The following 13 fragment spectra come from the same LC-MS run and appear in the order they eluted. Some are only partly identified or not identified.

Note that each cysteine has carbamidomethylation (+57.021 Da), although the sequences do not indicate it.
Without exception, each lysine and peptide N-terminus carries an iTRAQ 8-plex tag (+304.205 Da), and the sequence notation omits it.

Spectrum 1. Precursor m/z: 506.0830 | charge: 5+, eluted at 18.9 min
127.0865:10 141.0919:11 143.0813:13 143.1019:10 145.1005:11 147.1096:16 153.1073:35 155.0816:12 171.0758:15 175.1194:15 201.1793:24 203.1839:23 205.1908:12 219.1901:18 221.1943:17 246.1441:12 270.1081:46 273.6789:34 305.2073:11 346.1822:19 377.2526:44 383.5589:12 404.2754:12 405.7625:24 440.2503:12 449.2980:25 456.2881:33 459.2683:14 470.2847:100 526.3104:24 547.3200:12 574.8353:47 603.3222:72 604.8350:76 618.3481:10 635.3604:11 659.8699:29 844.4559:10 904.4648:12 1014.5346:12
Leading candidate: none found

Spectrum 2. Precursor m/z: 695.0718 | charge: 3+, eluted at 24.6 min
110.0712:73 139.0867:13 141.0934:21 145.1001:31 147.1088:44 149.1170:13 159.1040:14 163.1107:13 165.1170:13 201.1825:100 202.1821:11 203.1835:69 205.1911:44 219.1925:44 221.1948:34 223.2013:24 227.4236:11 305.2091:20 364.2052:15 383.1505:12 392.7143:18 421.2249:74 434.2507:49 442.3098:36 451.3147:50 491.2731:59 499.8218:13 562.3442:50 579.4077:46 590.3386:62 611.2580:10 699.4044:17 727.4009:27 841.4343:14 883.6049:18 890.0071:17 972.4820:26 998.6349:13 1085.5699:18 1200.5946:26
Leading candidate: EGVHGGMIN(deam)KK
Est. probability: 0.90
Molecular formula: C70[13C]21H155N24[15N]3O25S
Peak labels: 421.22 -> b6²⁺, 110.07 -> imm. H, 590.34 -> b3, 491.27 -> b2, 451.31 -> y1, 562.34 -> a3, 434.25 -> b1, 442.31 -> y2²⁺, 727.40 -> b4, 1200.59 -> b9, 972.48 -> b7, 305.21 -> intact tag, 1085.57 -> b8, 392.71 -> b5²⁺, 883.60 -> y2, 699.40 -> a4, 364.21 -> b4²⁺, 841.43 -> b6, 998.63 -> y3, 499.82 -> y3²⁺

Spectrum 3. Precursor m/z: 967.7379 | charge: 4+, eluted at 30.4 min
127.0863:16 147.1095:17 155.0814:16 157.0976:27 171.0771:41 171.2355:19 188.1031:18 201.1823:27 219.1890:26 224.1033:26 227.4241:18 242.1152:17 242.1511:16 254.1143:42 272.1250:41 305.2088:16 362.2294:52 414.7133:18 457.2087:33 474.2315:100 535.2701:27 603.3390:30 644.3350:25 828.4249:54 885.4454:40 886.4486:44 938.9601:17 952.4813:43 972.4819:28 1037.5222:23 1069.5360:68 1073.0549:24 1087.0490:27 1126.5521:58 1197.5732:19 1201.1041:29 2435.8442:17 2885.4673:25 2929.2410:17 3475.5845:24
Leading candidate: GPSGP(ox)P(ox)GP(ox)DGNKGEP(ox)GVVGAP(ox)GTAGPSGPSGLP(ox)GER
Est. probability: 0.40
Peak labels: 474.23 -> y4, 1069.54 -> y11, 1126.55 -> y12, 828.42 -> y8, 362.23 -> b1, 886.45 -> b7, 952.48 -> b14²⁺, 254.11 -> int P(ox)GT-H2O, 171.08 -> int GP(ox), 272.13 -> int P(ox)GT, 885.45 -> y9, 457.21 -> y4-NH3, 603.34 -> b4, 972.48 -> y10, 535.27 -> y11²⁺, 1087.05 -> b17²⁺, 157.10 -> int GV, 224.10 -> int PSG-H2O, 644.34 -> y6, 1037.52 -> b16²⁺, 1197.57 -> y13, 414.71 -> y8²⁺, 242.12 -> int PSG, 155.08 -> int GP, 127.09 -> int GP-CO

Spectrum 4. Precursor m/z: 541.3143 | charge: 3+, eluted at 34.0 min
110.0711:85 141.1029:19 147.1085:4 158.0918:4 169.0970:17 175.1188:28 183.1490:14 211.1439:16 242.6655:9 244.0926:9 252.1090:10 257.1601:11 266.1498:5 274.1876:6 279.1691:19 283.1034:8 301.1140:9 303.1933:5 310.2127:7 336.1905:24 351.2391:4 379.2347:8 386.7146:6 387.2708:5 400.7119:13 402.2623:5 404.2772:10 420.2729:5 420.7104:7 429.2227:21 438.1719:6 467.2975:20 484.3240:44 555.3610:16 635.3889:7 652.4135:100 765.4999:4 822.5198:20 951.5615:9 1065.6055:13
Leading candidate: VH(ox)NEGLPAPIVR
Est. probability: 0.75
Peak labels: 652.41 -> y6, 110.07 -> imm. H, 484.32 -> y4, 175.12 -> y1, 336.19 -> b3²⁺, 429.22 -> b5²⁺, 467.30 -> y4-NH3, 822.52 -> y8, 279.17 -> b2²⁺, 141.10 -> int PA-CO, 169.10 -> int PA, 555.36 -> y5, 211.14 -> int LP, 183.15 -> int LP-CO, 400.71 -> b4²⁺, 1065.61 -> y10, 257.16 -> y2-NH3, 404.28 -> b1, 951.56 -> y9, 242.67 -> y4²⁺, 301.11 -> int NEG, 244.09 -> int NE, 283.10 -> int NEG-H2O, 379.23 -> int LPAP, 310.21 -> int PIV, 420.71 -> b5-NH3²⁺, 635.39 -> y6-NH3, 274.19 -> y2, 266.15 -> int PAP, 387.27 -> y3, 765.50 -> y7, 158.09 -> y1-NH3

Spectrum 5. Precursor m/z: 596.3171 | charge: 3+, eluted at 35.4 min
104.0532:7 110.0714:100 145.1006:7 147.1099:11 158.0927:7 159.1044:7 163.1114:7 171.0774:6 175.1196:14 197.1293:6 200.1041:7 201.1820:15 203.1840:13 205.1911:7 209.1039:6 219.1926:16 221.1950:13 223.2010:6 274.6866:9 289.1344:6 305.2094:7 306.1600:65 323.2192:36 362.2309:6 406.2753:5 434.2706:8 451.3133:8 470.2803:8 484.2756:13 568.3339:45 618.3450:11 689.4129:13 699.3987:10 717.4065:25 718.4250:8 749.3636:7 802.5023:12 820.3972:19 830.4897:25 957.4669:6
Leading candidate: Q(-nh3)ISTLHAQVTDMR
Est. probability: 0.70
Peak labels: 110.07 -> imm. H, 306.16 -> y2, 717.41 -> b4, 830.49 -> b5, 820.40 -> y7, 175.12 -> y1, 689.41 -> a4, 484.28 -> b6²⁺, 802.50 -> a5, 699.40 -> b4-H2O, 749.36 -> y6, 200.10 -> int AQ, 158.09 -> y1-NH3, 104.05 -> imm. M, 289.13 -> y2-NH3, 957.47 -> y8, 209.10 -> int HA

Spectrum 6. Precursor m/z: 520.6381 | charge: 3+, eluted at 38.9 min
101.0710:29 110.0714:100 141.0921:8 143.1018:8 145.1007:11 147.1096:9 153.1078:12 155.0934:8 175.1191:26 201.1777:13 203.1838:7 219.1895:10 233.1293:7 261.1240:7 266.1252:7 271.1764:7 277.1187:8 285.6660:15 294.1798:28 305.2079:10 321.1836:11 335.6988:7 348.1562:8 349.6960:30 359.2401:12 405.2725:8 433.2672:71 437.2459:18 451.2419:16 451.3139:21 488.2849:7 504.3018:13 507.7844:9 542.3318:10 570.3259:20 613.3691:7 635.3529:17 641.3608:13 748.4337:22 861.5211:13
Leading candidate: QHQIIFEAIR as its M+1 isotope
Est. probability: 0.99
Molecular formula: C64[13C]7H115N20[15N]O18
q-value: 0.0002
Peak labels: 110.07 -> imm. H, 433.27 -> b1, 349.70 -> b3²⁺, 101.07 -> imm. Q, 175.12 -> y1, 748.43 -> y6, 570.33 -> b2, 635.35 -> y5, 285.67 -> b2²⁺, 861.52 -> y7, 359.24 -> y3, 542.33 -> a2, 277.12 -> int FE, 348.16 -> int FEA, 405.27 -> a1, 271.18 -> y2-NH3, 488.28 -> y4, 266.13 -> int HQ

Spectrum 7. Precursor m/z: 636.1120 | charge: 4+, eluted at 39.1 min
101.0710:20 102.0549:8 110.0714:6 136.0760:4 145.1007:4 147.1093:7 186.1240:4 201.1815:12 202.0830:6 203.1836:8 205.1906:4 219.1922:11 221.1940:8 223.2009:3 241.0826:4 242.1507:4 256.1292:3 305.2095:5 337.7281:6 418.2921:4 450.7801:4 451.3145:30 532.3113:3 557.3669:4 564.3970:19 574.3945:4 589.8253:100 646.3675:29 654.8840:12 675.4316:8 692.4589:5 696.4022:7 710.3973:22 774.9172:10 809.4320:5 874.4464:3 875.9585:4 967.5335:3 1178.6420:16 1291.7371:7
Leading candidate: LRPQTYDLQESNVQLK as its M+1 isotope
Est. probability: 0.95
Molecular formula: C98[13C]14H186N30[15N]2O34
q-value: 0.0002
Peak labels: 589.83 -> b7²⁺, 451.31 -> y1, 646.37 -> b8²⁺, 710.40 -> b9²⁺, 101.07 -> imm. Q, 564.40 -> y2, 1178.64 -> b7, 774.92 -> b10²⁺, 675.43 -> y3-NH3, 102.05 -> imm. E, 1291.74 -> b8, 202.08 -> int SN, 692.46 -> y3, 809.43 -> b11-H2O²⁺, 305.21 -> intact tag, 574.39 -> b2, 450.78 -> b5²⁺, 418.29 -> b1, 136.08 -> imm. Y, 557.37 -> b2-NH3, 242.15 -> int LQ, 532.31 -> b6²⁺

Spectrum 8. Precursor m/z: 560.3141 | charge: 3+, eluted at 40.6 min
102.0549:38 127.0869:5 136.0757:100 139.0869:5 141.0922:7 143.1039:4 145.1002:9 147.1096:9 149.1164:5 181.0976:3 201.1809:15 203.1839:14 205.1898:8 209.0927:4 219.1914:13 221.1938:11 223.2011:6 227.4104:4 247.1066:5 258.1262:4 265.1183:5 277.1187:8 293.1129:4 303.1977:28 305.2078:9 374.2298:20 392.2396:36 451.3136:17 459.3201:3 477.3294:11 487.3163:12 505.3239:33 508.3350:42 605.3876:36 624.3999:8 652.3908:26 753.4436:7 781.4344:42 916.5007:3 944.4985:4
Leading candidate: SIFEYEPGK as its M+1 isotope
Est. probability: 0.99
Molecular formula: C64[13C]14H120N16[15N]2O22
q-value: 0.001
Peak labels: 136.08 -> imm. Y, 781.43 -> b4, 508.34 -> y2, 102.05 -> imm. E, 392.24 -> b1, 605.39 -> y3, 505.32 -> b2, 303.20 -> y3²⁺, 652.39 -> b3, 451.31 -> y1, 487.32 -> b2-H2O, 477.33 -> a2, 305.21 -> intact tag, 624.40 -> a3, 265.12 -> int EY-CO, 944.50 -> b5, 293.11 -> int EY, 916.50 -> a5

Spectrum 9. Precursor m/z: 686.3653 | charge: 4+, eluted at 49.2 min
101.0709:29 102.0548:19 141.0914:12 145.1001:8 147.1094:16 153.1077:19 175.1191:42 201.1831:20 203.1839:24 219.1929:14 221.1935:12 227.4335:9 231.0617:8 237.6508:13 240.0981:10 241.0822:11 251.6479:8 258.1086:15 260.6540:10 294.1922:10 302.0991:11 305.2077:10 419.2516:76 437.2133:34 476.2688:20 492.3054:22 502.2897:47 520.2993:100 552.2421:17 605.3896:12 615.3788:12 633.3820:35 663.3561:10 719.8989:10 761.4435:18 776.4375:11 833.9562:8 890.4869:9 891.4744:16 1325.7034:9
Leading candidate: NTLQEAN(deam)DILNNLKDFDR
Est. probability: 0.85
Molecular formula: C104[13C]14H192N32[15N]2O40
Peak labels: 520.30 -> b2, 419.25 -> b1, 502.29 -> b2-H2O, 175.12 -> y1, 633.38 -> b3, 437.21 -> y3, 101.07 -> imm. Q, 492.31 -> a2, 102.05 -> imm. E, 761.44 -> b4, 552.24 -> y4, 891.47 -> y12²⁺, 258.11 -> int QE, 615.38 -> b3-H2O, 605.39 -> a3, 302.10 -> int AN(deam)D, 776.44 -> y10²⁺, 719.90 -> y9²⁺, 240.10 -> int QE-H2O, 663.36 -> y8²⁺, 1325.70 -> y8, 890.49 -> b5, 833.96 -> y11²⁺, 231.06 -> int N(deam)D

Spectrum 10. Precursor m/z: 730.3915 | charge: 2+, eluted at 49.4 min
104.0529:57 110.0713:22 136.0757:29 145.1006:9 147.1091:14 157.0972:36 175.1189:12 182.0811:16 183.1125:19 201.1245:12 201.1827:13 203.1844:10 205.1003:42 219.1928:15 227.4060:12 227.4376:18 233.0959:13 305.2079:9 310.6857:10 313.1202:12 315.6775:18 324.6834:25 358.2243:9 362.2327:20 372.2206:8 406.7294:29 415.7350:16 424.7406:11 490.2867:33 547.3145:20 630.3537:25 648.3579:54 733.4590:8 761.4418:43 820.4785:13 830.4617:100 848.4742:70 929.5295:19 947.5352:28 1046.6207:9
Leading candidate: GQGTLSVVTMY
Est. probability: 0.99
Molecular formula: C57[13C]7H106N15[15N]O20S
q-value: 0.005
Cleavage: one end was not made by the enzyme
Peak labels: 830.46 -> b6-H2O, 848.47 -> b6, 104.05 -> imm. M, 648.36 -> b4, 761.44 -> b5, 205.10 -> int TM-CO, 490.29 -> b2, 136.08 -> imm. Y, 947.54 -> b7, 630.35 -> b4-H2O, 362.23 -> b1, 547.31 -> b3, 183.11 -> int LS-H2O, 929.53 -> b7-H2O, 182.08 -> y1, 820.48 -> a6, 233.10 -> int TM, 313.12 -> y2, 201.12 -> int LS, 1046.62 -> b8

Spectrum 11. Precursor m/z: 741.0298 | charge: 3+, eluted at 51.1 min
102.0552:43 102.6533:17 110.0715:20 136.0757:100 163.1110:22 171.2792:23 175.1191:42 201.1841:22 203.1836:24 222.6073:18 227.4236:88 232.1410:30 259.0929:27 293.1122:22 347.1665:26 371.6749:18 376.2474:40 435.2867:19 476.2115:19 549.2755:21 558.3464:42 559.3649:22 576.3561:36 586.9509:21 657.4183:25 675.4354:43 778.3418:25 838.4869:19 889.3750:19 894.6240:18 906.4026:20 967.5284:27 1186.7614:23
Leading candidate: ALSVYEEAFQNTSEGDR as its M+1 isotope
Est. probability: 0.99
Molecular formula: C88[13C]7H146N25[15N]O35
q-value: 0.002
Peak labels: 136.08 -> imm. Y, 675.44 -> b4, 102.06 -> imm. E, 558.35 -> b3-H2O, 175.12 -> y1, 376.25 -> b1, 576.36 -> b3, 967.53 -> b6, 259.09 -> int EE, 347.17 -> y3, 778.34 -> y7, 657.42 -> b4-H2O, 293.11 -> int YE, 906.40 -> y8, 889.38 -> y8-NH3, 838.49 -> b5, 476.21 -> y4

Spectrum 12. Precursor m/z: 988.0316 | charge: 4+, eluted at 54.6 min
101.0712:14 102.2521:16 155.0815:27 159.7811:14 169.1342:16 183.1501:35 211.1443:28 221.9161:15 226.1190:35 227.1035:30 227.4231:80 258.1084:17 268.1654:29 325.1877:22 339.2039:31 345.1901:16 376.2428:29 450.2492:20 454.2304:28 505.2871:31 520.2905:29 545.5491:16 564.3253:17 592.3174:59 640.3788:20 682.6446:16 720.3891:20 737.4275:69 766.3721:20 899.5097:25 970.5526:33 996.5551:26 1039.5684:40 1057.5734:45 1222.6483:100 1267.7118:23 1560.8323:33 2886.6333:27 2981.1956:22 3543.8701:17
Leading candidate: AESPPLASPLLNGAPVQESPQPGLAPEATSPPASPLR as its M+1 isotope
Est. probability: 0.70
Close rivals: AESPPLASPLLN(deam)GAPVQESPQPGLAPEATSPPASPLR, 0.20
The 1 Da shift has two readings: isotope or deamidation.
Peak labels for the leading candidate: 1222.65 -> y12, 737.43 -> y7, 592.32 -> b3, 1057.57 -> b8, 1039.57 -> b8-H2O, 183.15 -> int PL-CO, 226.12 -> int PQ, 970.55 -> b7, 1560.83 -> y16, 339.20 -> int PGLA, 505.29 -> b2, 227.10 -> int PE, 268.17 -> int APV, 376.24 -> b1, 211.14 -> int PL, 454.23 -> int PVQE, 155.08 -> int PG, 996.56 -> y10, 899.51 -> b6, 1267.71 -> b10, 325.19 -> int PVQ, 640.38 -> y6, 564.33 -> a3, 258.11 -> int QE, 101.07 -> imm. Q

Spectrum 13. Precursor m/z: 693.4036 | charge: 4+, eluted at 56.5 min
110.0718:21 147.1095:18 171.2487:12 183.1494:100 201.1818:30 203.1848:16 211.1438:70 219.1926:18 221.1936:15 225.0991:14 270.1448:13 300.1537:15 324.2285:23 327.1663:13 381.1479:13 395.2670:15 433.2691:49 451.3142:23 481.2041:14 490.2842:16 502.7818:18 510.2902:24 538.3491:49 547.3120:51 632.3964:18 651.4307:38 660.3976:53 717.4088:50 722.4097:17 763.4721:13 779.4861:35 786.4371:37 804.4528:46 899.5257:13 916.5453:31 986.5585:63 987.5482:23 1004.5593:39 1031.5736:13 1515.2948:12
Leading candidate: QGGLGSISIPLLADLN(deam)HQISK
Est. probability: 0.85
Molecular formula: C109[13C]14H208N32[15N]2O37
Peak labels: 183.15 -> int IP-CO, 211.14 -> int IP, 986.56 -> b8-H2O, 660.40 -> b4, 547.31 -> b3, 717.41 -> b5, 433.27 -> b1, 538.35 -> y2, 804.45 -> b6, 1004.56 -> b8, 651.43 -> y3, 786.44 -> b6-H2O, 779.49 -> y4, 916.55 -> y5, 510.29 -> int PLLAD, 324.23 -> int IPL, 451.31 -> y1, 987.55 -> b8-NH3, 110.07 -> imm. H, 632.40 -> a4, 722.41 -> y10²⁺, 490.28 -> b2, 300.15 -> int LAD, 481.20 -> int DLN(deam)H, 1031.57 -> y6, 381.15 -> int N(deam)HQ, 899.53 -> b7-H2O

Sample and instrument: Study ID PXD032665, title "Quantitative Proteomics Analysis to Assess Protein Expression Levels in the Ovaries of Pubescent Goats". This one is from Capra hircus. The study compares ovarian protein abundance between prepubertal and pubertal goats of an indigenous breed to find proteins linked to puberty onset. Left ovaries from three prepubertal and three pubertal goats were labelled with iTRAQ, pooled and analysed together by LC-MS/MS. Sample conditions: strain: Anhui white goat; material: ovary; itraq mix: prepubertal and pubertal ovaries. The proteins underwent trypsin digestion. The instrument used was Q Exactive HF.